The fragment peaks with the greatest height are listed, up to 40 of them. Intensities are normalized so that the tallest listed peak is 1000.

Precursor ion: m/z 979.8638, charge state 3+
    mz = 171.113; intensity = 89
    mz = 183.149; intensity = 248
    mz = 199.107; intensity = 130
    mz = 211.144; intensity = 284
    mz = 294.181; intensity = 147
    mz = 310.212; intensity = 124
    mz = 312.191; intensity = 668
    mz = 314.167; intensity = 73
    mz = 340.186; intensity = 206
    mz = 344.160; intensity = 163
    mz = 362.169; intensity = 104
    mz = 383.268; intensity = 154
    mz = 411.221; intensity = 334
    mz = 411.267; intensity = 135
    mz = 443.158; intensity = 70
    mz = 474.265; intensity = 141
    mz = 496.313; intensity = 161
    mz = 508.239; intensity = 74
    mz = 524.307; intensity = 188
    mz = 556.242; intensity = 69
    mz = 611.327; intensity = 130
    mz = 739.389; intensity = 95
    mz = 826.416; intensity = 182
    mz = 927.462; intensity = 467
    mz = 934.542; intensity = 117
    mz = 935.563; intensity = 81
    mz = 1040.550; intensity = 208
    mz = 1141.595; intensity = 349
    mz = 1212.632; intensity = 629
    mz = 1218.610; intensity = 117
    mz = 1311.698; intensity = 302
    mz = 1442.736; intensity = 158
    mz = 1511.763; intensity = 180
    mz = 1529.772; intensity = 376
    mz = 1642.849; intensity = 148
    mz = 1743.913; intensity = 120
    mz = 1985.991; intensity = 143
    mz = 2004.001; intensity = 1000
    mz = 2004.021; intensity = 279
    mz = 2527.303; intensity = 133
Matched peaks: 474.265 y4, 611.327 y5 +H, 739.389 y6 +Q, 826.416 y7 +S, 927.462 y8 +T, 1040.550 y9 +I, 1141.595 y10 +T, 1212.632 y11 +A, 1311.698 y12 +V, 1442.736 y13 +M, 1529.772 y14 +S, 1642.849 y15 +L, 1743.913 y16 +T, 2004.021 y18 +PY, 2527.303 y23, 199.107 b2 +TP, 312.191 b3 +I, 1511.763 y14-H2O, 1985.991 y18-H2O, 294.181 b3-H2O, 171.113 a2, 183.149 internal PI-CO, 211.144 internal PI, 310.212 internal PIV, 340.186 internal PLE, 344.160 internal PYT-H2O, 362.169 internal PYT, 411.221 internal PLEA, 524.307 internal PLEAL
Match: TPIVPLEALPYTLSMVATITSQHGIER [almost certain, 99%]
Mods: none
Formula: C132H217N33O40S
Precursor error: +0.5 ppm
Share of listed intensity explained: 77%
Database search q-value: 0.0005
Residues the ladder does not order: T1-P2, P5-L9, P10-Y11, G24-R27

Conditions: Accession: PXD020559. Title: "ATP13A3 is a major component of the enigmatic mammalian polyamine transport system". Sample source (organism): Cricetulus griseus. The study asks why mutant Chinese hamster ovary cells (CHO-MG) take up less polyamine and resist the polyamine synthesis inhibitor MGBG. Label-free membrane proteomics compared four biological replicates each of wild-type CHO and CHO-MG cells, alongside genome sequencing and knockdown or complementation of ATP13A3. The sample: strain: CHO cells; material: cells; extract: membrane fraction. The digesting enzyme was trypsin. The measurements were made on Q Exactive HF. The peak lists were processed by MaxQuant, which moves fragments of known charge to their 1+ m/z.